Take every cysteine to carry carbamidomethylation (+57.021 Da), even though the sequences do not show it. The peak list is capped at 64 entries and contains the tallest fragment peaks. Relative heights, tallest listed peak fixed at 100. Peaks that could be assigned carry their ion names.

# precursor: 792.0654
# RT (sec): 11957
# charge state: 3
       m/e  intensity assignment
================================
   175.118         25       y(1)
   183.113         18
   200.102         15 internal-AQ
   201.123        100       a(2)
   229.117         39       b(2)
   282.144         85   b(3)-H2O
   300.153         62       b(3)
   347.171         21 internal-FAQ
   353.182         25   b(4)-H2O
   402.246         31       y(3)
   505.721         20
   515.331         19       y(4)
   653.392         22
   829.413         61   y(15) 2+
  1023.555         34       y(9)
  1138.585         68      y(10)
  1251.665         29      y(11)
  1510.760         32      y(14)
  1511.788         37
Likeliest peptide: EVAAFAQFGSDLDAATQHLLNR, probability 90%
Modified residues: none | Theoretical neutral mass: 2373.1713 Da | Matched intensity: 87% | Backbone bonds with an ion: 10 of 21 | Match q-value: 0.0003 | Residues whose order the peaks leave open: E1-V2, A4-Q7, G9-D11, A14-H18, L20-N21

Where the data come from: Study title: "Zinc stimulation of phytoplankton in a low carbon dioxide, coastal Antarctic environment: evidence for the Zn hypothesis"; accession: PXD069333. The sample: organism: marine phytoplankton community (marine metagenome); material: seawater particulate biomass on GFF filter; setting: coastal Antarctic surface ocean, shipboard incubation. Digestion enzyme: trypsin. Instrument for these spectra: Orbitrap Fusion.